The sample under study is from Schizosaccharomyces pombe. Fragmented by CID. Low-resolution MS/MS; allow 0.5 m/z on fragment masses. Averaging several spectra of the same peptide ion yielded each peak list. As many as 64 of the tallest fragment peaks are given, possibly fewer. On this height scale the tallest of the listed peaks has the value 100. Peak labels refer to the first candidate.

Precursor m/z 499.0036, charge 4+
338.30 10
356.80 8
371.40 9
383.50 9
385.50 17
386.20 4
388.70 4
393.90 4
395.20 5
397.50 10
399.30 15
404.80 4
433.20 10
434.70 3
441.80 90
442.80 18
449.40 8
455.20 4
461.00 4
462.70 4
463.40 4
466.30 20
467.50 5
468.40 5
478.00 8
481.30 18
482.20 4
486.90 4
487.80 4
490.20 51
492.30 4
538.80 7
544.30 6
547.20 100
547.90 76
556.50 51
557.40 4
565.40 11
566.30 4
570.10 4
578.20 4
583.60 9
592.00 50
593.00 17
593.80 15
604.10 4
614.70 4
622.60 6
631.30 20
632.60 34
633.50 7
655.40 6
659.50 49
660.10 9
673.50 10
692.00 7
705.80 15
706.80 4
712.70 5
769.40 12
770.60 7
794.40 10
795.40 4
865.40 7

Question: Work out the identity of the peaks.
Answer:
y2: 338.30
y9+++: 371.40
y6++: 385.50
b7++ or y7++: 441.80
y11+++ or y3-NH3: 449.40
y3: 466.30
y9++ or b9++: 556.50
y4: 565.40
y4 iso1: 566.30
y10++: 592.00
b5-NH3: 631.30
b11-H2O++: 632.60
y11++: 673.50
y6: 769.40
y6 iso1: 770.60
b6-NH3: 794.40
b6-NH3 iso1: 795.40

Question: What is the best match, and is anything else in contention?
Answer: QSFREYANDIGFVKYR
Estimated confidence: firm

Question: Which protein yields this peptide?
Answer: Small ribosomal subunit protein uS14 (rps29, O74329), residues 41 to 56.